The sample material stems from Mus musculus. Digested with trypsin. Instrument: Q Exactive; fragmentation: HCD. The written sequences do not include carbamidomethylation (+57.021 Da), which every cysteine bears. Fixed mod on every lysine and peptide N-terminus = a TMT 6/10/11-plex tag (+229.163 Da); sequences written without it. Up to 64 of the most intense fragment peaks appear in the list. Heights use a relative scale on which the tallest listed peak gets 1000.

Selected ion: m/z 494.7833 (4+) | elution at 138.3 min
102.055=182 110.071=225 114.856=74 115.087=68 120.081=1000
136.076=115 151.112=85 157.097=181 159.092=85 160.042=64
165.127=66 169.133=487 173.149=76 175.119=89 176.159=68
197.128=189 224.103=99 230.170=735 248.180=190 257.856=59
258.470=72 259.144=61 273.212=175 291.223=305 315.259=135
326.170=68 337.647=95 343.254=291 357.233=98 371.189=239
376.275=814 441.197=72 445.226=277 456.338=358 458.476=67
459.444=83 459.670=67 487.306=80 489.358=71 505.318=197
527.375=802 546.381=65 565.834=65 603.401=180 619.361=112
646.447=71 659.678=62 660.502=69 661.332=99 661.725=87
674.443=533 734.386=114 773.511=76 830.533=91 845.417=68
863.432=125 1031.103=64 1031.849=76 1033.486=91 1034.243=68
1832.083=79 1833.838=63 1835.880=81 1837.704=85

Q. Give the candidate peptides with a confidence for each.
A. IIAFVGSPVEDNEK 99%

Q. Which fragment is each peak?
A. y1 = 376.275; y2 = 505.318; y3 = 619.361; y4 = 734.386; y5 = 863.432; b1 = 343.254; b2 = 456.338; b3 = 527.375; b4 = 674.443; b5 = 773.511; b6 = 830.533; y2-H2O = 487.306; y5-H2O = 845.417; a1 = 315.259; a4 = 646.447; int. VG = 157.097; int. PV-CO = 169.133; int. PV = 197.128; int. PVE = 326.170; int. PVED = 441.197; E immonium = 102.055; F immonium = 120.081; whole tag = 230.170

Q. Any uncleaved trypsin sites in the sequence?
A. No missed cleavages.

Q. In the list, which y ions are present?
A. y1, y2, y3, y4 and y5.